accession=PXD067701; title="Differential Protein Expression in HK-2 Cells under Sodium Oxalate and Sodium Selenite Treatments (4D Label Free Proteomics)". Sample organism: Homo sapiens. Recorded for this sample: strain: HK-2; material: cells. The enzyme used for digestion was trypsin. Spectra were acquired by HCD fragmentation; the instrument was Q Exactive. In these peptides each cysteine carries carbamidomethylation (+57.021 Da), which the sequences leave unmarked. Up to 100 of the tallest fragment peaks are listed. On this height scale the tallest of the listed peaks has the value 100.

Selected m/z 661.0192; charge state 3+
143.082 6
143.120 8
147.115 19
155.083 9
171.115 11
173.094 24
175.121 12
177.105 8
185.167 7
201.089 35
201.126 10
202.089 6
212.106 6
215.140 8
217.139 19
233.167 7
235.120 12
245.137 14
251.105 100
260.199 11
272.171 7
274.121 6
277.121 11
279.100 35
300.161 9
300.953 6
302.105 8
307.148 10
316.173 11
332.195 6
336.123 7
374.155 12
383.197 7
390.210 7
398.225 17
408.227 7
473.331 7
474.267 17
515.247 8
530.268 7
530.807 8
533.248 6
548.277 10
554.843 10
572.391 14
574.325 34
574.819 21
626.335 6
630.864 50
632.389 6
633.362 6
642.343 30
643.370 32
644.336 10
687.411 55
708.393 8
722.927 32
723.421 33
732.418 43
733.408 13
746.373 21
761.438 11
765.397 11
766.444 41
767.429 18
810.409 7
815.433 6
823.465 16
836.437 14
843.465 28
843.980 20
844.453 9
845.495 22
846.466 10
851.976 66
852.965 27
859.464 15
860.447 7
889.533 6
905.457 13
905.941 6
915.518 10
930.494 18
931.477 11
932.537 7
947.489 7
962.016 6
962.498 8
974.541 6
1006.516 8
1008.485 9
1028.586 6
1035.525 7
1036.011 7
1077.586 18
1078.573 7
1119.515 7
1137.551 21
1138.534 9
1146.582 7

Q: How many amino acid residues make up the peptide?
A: Residue count: 18.

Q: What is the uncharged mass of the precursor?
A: Subtract 1.00728 from the m/z and multiply the result by 3: 1980.036 Da.

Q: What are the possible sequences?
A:
1) DYGNSALLSLPGYRPTTR | near certain, 99%

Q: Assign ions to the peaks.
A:
| m/z | ion |
|---|---|
| 175.121 | y_1 |
| 251.105 | a_2 |
| 279.100 | b_2 |
| 300.161 | int(PTT) |
| 336.123 | b_3 |
| 474.267 | y_4 |
| 530.807 | y_9++ |
| 574.325 | y_10++ |
| 630.864 | y_11++ |
| 687.411 | y_12++ |
| 722.927 | y_13++ |
| 766.444 | y_14++ |
| 823.465 | y_15++ |
| 843.465 | y_16-NH3++ |
| 851.976 | y_16++ |
| 930.494 | y_8-NH3 |

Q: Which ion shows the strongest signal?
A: m/z 251.105 represents a_2, namely the first 2 residues (DY), charge 1+, minus CO.